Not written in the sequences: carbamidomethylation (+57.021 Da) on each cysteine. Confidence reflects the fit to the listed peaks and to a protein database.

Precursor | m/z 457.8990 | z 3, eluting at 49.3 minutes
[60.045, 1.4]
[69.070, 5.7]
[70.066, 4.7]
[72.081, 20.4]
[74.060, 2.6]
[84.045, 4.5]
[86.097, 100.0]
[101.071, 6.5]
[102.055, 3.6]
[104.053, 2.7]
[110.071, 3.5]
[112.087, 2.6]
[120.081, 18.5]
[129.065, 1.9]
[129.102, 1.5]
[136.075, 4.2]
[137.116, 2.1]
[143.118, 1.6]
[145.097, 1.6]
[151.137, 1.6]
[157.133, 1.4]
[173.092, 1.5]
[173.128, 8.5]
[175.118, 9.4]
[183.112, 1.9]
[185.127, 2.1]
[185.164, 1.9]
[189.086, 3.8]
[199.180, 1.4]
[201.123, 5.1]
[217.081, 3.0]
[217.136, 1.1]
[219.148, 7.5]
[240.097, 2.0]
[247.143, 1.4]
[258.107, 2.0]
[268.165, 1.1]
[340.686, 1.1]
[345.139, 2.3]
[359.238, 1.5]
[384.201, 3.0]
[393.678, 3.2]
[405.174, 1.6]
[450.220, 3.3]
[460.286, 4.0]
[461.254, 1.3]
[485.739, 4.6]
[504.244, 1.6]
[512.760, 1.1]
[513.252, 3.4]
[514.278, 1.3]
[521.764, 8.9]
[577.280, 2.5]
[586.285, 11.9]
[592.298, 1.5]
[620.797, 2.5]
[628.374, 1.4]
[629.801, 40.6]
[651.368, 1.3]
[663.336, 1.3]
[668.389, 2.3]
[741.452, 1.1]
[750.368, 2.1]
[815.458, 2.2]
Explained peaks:
m/z 175.118: y(1)
m/z 340.686: y(5)^2
m/z 384.201: y(6)^2
m/z 521.764: y(8)^2
m/z 586.285: y(9)^2
m/z 629.801: y(10)^2
m/z 201.123: b(2)
m/z 592.298: y(4)-NH3
m/z 663.336: y(5)-NH3
m/z 750.368: y(6)-NH3
m/z 512.760: y(8)-H2O^2
m/z 513.252: y(8)-NH3^2
m/z 577.280: y(9)-H2O^2
m/z 620.797: y(10)-H2O^2
m/z 183.112: b(2)-H2O
m/z 173.128: a(2)
m/z 189.086: int(SE-CO)
m/z 217.081: int(SE)
m/z 240.097: int(EQ-H2O)
m/z 258.107: int(EQ)
m/z 345.139: int(SEQ)
m/z 405.174: int(EQF)
m/z 60.045: imm S
m/z 84.045: imm E-H2O
m/z 86.097: imm L/I
m/z 101.071: imm Q
m/z 102.055: imm E
m/z 104.053: imm M
m/z 112.087: imm R-NH3
m/z 120.081: imm F
Putative peptide: ISEQFSAMFRR [99%]
Mods: none
Elemental formula: C60H94N18O17S
Monoisotopic mass: 1370.6765 Da
Mass error: -1.0 ppm
Neutral mass: 1370.675 Da
Stretches of unproven order: Q4-F5, A7-R10

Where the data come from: Sampled organism(s): Homo sapiens. Sample conditions: strain: U2OS; material: cells; method: SILAC labelling, Q Exactive. Digestion enzyme: trypsin. The spectra were recorded with HCD fragmentation.